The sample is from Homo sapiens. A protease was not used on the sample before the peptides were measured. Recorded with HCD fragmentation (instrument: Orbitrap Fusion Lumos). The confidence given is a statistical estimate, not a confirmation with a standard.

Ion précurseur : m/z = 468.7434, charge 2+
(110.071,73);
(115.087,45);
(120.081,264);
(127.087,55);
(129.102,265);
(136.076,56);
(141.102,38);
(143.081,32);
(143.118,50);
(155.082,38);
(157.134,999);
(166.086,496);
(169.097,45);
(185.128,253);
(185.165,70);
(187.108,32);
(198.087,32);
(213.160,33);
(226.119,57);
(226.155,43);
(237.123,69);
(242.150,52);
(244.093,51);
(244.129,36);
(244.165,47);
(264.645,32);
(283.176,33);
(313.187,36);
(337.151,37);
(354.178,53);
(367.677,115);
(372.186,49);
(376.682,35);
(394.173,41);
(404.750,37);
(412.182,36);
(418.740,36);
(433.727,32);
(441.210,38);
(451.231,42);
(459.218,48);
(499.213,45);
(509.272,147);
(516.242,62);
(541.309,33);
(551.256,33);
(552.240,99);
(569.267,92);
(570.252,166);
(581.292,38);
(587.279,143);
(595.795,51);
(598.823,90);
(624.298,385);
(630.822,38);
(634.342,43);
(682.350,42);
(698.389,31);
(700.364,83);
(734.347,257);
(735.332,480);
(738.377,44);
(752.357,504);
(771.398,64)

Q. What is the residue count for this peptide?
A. Its length is 9 residues.

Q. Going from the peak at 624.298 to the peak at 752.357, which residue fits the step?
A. The observed gap, 128.059, agrees with the residue mass of glutamine (Q), 128.059.

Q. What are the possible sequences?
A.
#1 ALQDKGSAF [almost certain]

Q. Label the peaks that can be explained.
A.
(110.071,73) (?);
(115.087,45) (?);
(120.081,264) (imm(F));
(127.087,55) (?);
(129.102,265) (?);
(136.076,56) (?);
(141.102,38) (?);
(143.081,32) (?);
(143.118,50) (?);
(155.082,38) (?);
(157.134,999) (a2);
(166.086,496) (y1);
(169.097,45) (?);
(185.128,253) (b2);
(185.165,70) (?);
(187.108,32) (?);
(198.087,32) (?);
(213.160,33) (?);
(226.119,57) (?);
(226.155,43) (?);
(237.123,69) (y2);
(242.150,52) (LQ internal);
(244.093,51) (QD internal);
(244.129,36) (DK internal);
(244.165,47) (?);
(264.645,32) (?);
(283.176,33) (?);
(313.187,36) (b3);
(337.151,37) (?);
(354.178,53) (?);
(367.677,115) (y7-H2O 2+);
(372.186,49) (QDK internal);
(376.682,35) (y7 2+);
(394.173,41) (?);
(404.750,37) (?);
(412.182,36) (?);
(418.740,36) (?);
(433.727,32) (?);
(441.210,38) (?);
(451.231,42) (?);
(459.218,48) (?);
(499.213,45) (?);
(509.272,147) (y5);
(516.242,62) (?);
(541.309,33) (?);
(551.256,33) (?);
(552.240,99) (?);
(569.267,92) (?);
(570.252,166) (?);
(581.292,38) (?);
(587.279,143) (?);
(595.795,51) (?);
(598.823,90) (?);
(624.298,385) (y6);
(630.822,38) (?);
(634.342,43) (?);
(682.350,42) (b7-H2O);
(698.389,31) (?);
(700.364,83) (b7);
(734.347,257) (y7-H2O);
(735.332,480) (y7-NH3);
(738.377,44) (?);
(752.357,504) (y7);
(771.398,64) (b8)

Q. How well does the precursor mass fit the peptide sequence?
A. Calculation gives m/z 468.7429, hence an error of +1.1 ppm.

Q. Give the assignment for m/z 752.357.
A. The signal at m/z 752.357 corresponds to y7, namely the last 7 residues (QDKGSAF), charge 1+.

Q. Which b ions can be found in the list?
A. b2, b3, b7 and b8.

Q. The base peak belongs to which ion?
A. At m/z 157.134: a2, corresponding to the first 2 residues (AL), charge 1+, minus CO.